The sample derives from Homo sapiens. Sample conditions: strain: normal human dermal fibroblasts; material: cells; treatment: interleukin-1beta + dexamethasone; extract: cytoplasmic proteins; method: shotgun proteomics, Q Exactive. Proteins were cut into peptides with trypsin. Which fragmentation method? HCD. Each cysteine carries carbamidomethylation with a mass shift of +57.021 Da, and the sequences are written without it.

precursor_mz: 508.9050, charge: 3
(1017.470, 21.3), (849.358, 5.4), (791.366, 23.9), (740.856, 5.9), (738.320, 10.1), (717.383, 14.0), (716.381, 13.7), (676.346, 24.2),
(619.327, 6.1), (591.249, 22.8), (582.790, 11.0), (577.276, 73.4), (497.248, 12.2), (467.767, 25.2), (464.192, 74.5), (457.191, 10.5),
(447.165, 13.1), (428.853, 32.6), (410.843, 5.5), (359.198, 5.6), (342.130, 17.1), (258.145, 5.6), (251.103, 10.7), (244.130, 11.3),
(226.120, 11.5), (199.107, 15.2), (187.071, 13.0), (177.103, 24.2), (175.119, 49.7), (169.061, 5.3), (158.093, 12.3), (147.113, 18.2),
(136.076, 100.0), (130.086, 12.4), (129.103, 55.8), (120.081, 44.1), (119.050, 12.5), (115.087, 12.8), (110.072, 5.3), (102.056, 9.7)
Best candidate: YDKTPEDVICER - very strong
Theoretical neutral mass: 1523.6926 Da
Backbone bonds with an ion: 6 of 11
Taxon: Homo sapiens
Stretches of unproven order: Y1-T4, P5-E6, C10-E11
Peak labels: {"175.119": "y1", "464.192": "y3", "577.276": "y4", "676.346": "y5", "791.366": "y6", "1017.470": "y8", "849.358": "b7", "158.093": "y1-NH3", "447.165": "y3-NH3", "251.103": "a2", "199.107": "int. TP", "244.130": "int. DK", "342.130": "int. PED", "102.056": "E immonium", "136.076": "Y immonium"}